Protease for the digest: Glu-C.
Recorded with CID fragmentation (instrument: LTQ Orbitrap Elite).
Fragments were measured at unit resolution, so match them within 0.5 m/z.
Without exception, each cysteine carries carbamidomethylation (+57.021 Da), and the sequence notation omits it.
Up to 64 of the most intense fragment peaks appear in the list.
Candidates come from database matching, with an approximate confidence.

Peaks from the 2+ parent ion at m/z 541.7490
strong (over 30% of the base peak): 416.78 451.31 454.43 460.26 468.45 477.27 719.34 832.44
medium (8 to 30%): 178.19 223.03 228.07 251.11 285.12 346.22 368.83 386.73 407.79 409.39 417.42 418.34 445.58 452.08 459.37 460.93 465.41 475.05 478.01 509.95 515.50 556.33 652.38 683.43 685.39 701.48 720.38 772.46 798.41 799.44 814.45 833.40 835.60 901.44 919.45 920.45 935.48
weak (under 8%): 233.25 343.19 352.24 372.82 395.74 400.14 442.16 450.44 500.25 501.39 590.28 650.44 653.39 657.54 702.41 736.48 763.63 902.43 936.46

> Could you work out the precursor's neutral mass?
Result 1081.483 Da; calc: (m/z − 1.00728) × 2.

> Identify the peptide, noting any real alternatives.
YSLYRDHE (prob. 0.99)

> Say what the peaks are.
233.25 (b2-H2O); 251.11 (b2); 285.12 (y2); 346.22 (b3-H2O); 400.14 (y3); 416.78 (y6^2+); 451.31 (y7-H2O^2+); 460.26 (y7^2+); 468.45 (b7^2+); 556.33 (y4); 683.43 (b5); 719.34 (y5); 720.38 (y5 iso1); 798.41 (b6); 799.44 (b6 iso1); 814.45 (y6-H2O); 832.44 (y6); 833.40 (y6 iso1); 901.44 (y7-H2O); 919.45 (y7); 920.45 (y7 iso1); 935.48 (b7); 936.46 (b7 iso1)

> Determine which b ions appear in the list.
b2, b5, b6 and b7.